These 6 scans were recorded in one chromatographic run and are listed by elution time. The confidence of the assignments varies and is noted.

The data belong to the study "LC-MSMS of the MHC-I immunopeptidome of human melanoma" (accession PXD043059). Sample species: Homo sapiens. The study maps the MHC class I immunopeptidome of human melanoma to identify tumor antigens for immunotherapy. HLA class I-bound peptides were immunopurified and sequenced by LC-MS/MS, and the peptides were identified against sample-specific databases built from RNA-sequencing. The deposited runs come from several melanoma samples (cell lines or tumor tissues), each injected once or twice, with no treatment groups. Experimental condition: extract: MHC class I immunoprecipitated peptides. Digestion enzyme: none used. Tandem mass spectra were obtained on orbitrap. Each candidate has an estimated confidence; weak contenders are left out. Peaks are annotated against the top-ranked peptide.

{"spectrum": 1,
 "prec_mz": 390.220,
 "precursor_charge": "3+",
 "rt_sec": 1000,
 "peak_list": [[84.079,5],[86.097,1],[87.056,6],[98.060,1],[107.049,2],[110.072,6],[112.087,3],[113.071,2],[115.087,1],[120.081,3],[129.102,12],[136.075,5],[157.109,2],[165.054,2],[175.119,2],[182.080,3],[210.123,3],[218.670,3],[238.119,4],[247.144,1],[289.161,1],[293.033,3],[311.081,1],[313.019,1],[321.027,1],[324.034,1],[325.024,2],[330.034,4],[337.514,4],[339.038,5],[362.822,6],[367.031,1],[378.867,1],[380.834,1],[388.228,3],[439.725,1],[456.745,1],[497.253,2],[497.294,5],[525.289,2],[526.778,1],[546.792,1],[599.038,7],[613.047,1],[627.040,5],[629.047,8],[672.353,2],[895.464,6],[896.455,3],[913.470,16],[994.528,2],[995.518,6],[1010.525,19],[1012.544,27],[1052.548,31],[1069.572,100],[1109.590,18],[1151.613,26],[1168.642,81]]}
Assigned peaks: precursor (1168.642) | y(8) (1012.544) | Imm-H (110.072) | b(7) (895.464) | Imm-N (87.056) | y(8)-NH3 (995.518) | b(4) (497.294) | y(3) (388.228) | Imm-F (120.081) | Imm-R-NH3 (112.087) | y(5) (672.353) | y(4) (525.289) | y(8)-H2O (994.528) | b(7)-NH3++ (439.725)
Sequence: RPSRFHNRV
Reliability: 90%
Chemical formula: C50H81N21O12
Bond coverage: 5 of 8
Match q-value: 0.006
Order not shown by the fragments: P2-R4, R8-V9

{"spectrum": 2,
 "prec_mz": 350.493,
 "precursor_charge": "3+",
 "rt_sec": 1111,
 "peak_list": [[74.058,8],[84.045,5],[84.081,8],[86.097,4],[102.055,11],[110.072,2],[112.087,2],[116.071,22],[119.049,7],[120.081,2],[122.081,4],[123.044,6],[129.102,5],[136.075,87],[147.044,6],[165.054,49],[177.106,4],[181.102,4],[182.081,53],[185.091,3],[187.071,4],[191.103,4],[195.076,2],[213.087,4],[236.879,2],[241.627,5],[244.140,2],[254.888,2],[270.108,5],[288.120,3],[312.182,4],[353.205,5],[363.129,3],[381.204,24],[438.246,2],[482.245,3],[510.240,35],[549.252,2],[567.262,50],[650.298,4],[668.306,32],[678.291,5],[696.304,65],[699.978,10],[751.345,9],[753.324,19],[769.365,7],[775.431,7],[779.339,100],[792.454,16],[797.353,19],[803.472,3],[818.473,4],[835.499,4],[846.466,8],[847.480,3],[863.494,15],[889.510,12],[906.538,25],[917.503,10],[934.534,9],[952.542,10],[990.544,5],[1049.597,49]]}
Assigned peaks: b(7)-H2O (779.339) | Imm-Y (136.075) | b(6) (696.304) | y(1) (182.081) | b(5) (567.262) | b(4) (510.240) | a(6) (668.306) | b(7) (797.353) | Imm-E (102.055) | a(3) (353.205) | int GET-H2O (270.108) | b(6)-H2O (678.291) | Imm-E-H2O (84.045) | int EG (187.071) | b(3)++ (191.103) | a(4) (482.245) | int GET (288.120) | b(5)-H2O (549.252) | Imm-H (110.072) | b(2) (244.140) | Imm-R-NH3 (112.087)
Sequence: RSHEGETAY
Reliability: 99%
Chemical formula: C43H64N14O17
Bond coverage: 7 of 8
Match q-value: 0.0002
Order not shown by the fragments: R1-S2

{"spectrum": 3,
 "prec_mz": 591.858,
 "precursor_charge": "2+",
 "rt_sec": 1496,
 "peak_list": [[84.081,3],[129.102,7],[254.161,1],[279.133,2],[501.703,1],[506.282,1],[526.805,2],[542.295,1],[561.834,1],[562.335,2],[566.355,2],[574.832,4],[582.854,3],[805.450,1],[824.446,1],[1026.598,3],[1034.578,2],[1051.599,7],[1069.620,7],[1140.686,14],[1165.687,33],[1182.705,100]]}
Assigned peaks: precursor (1182.705) | b(8) (1051.599) | precursor-H2O++ (582.854) | Imm-K-NH3 (84.081) | y(8) (1026.598) | b(8)-NH3 (1034.578) | b(4) (566.355) | b(6) (824.446) | b(2) (254.161)
Sequence: RPRREEVKL
Reliability: 90%
Chemical formula: C50H91N19O14
Bond coverage: 5 of 8
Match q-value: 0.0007
Order not shown by the fragments: V7-K8

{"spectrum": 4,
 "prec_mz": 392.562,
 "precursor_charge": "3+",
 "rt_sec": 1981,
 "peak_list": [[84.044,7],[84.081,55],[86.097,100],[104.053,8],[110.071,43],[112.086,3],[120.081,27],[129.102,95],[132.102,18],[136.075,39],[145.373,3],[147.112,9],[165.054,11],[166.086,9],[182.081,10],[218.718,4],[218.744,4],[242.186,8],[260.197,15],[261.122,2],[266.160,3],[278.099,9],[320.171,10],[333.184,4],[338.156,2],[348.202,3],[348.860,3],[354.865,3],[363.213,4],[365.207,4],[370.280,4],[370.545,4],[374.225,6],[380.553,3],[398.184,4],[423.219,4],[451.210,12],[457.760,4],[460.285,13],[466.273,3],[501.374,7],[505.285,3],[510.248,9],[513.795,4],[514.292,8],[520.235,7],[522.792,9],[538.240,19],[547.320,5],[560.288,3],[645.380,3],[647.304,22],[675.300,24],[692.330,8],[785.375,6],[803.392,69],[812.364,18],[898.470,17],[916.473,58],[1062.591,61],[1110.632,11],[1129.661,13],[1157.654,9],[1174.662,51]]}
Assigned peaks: Imm-L/I (86.097) | b(6) (803.392) | b(7) (916.473) | Imm-K-NH3 (84.081) | Imm-H (110.071) | Imm-Y (136.075) | b(5) (675.300) | a(5) (647.304) | b(4) (538.240) | y(1) (132.102) | b(7)-H2O (898.470) | y(2) (260.197) | b(3) (451.210) | b(2) (320.171) | b(8)++ (522.792) | a(4) (510.248) | Imm-M (104.053) | y(2)-H2O (242.186) | b(4)-H2O (520.235) | y(4) (501.374) | b(6)-H2O (785.375) | a(3) (423.219) | int KLK (370.280) | b(8)-H2O++ (513.795) | int HK (266.160) | Imm-R-NH3 (112.086) | int SHKL (466.273) | b(5)++ (338.156)
Sequence: RYMSHKLKI
Reliability: 99%
Chemical formula: C53H90N16O12S
Bond coverage: 7 of 8
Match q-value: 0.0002
Order not shown by the fragments: R1-Y2

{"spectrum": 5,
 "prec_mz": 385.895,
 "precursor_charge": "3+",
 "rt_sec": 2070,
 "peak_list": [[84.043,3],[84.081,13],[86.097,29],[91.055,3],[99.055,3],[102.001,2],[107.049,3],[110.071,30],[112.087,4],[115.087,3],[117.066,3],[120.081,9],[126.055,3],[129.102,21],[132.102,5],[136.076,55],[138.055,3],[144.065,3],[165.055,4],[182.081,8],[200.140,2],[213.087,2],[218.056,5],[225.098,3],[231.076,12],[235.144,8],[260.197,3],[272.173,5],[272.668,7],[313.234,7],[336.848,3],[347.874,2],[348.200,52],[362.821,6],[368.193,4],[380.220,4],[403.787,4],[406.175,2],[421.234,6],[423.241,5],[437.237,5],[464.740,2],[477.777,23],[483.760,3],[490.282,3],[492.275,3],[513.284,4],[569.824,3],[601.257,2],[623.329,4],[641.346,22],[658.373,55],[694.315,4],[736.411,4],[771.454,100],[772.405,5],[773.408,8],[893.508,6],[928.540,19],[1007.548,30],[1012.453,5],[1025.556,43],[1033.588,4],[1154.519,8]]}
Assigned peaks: y(7) (771.454) | b(9)-NH3 (1007.548) | Imm-L/I (86.097) | b(8)-NH3 (893.508) | y(1) (132.102) | Imm-R-NH3 (112.087) | b(3)-NH3 (368.193) | precursor-NH3+++ (380.220)
Sequence: RIDGRVRGNL
Reliability: 60%

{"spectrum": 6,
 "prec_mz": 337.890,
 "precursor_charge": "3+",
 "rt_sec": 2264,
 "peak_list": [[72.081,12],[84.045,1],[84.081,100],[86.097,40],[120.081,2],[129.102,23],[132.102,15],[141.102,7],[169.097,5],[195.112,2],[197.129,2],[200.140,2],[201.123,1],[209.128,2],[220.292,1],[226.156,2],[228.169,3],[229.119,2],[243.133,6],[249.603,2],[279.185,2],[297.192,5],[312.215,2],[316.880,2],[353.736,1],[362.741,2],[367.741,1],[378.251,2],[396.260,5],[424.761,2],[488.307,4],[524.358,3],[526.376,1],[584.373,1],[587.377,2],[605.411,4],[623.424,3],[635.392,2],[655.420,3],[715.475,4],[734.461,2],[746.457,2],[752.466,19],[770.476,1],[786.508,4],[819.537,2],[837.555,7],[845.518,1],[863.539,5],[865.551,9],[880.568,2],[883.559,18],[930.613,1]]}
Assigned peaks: Imm-K-NH3 (84.081) | Imm-L/I (86.097) | y(8) (883.559) | y(1) (132.102) | Imm-V (72.081) | y(8)-H2O (865.551) | y(2)-H2O (243.133) | int PAKV (396.260) | b(3) (297.192) | b(8)-NH3 (863.539) | y(4) (488.307) | y(6) (715.475) | y(7) (786.508) | int PAKVKV (623.424) | b(5) (524.358) | y(5) (587.377) | b(2) (226.156) | b(3)-H2O (279.185) | b(8) (880.568) | b(2)-NH3 (209.128) | Imm-E-H2O (84.045)
Sequence: KPAKVKVEL
Reliability: 98%
Chemical formula: C47H86N12O12
Bond coverage: 6 of 8
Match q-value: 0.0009
Order not shown by the fragments: K6-E8